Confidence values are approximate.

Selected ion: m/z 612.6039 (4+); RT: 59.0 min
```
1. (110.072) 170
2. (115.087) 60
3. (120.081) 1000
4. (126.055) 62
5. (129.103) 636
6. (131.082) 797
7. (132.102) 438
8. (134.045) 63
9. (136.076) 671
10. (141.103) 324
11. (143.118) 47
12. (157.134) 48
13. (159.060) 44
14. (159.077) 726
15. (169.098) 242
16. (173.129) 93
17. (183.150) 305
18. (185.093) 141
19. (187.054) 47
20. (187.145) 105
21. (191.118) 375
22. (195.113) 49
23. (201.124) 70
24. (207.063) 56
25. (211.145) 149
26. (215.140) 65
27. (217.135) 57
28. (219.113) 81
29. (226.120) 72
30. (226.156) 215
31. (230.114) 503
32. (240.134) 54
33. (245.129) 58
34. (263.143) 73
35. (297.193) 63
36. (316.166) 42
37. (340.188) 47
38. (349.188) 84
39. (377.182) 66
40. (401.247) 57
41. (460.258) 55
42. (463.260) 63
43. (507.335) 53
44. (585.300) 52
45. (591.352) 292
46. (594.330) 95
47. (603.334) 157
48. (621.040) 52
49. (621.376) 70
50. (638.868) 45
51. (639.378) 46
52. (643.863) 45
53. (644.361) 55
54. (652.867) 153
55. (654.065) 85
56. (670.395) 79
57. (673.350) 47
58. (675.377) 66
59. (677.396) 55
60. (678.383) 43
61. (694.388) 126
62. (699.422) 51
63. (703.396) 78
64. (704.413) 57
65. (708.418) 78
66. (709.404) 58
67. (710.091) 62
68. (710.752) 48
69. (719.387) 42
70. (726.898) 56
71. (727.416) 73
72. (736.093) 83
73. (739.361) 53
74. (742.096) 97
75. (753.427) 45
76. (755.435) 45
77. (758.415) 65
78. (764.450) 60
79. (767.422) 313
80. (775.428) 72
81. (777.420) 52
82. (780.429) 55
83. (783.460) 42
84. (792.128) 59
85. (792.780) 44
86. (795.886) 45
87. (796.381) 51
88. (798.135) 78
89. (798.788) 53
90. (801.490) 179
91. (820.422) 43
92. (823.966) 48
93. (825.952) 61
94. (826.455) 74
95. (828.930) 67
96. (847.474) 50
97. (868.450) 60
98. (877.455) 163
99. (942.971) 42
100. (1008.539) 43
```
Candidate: VRALKMHGGGPTVTAGLPLPKAYI
Probability correct: 90%
Alternatives: none
Formula: C112H187N31O28S
Calculated monoisotopic mass: 2446.3883 Da
Precursor error: -0.7 ppm
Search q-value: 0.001
Species: Homo sapiens
Matched peaks: 132.102 [y1]; 591.352 [y5]; 801.490 [y7]; 401.247 [y7^2]; 783.460 [y23^3]; 603.334 [b12^2]; 652.867 [b13^2]; 703.396 [b14^2]; 767.422 [b16^2]; 823.966 [b17^2]; 120.081 [b2-NH3^2]; 594.330 [b12-H2O^2]; 643.863 [b13-H2O^2]; 644.361 [b13-NH3^2]; 694.388 [b14-H2O^2]; 758.415 [b16-H2O^2]; 230.114 [int TAG]; 297.193 [int PKA]; 460.258 [int PKAY]; 507.335 [int PLPKA]; 670.395 [int PLPKAY]; 110.072 [immonium H]; 136.076 [immonium Y]

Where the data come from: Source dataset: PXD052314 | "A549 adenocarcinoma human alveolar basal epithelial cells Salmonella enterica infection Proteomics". Species listed for the study: Escherichia coli and Homo sapiens. Conditions of this sample: strain: A549; material: cells. The peptides were not produced by a protease digestion step. Fragmentation by HCD; spectra measured on Orbitrap Exploris 480.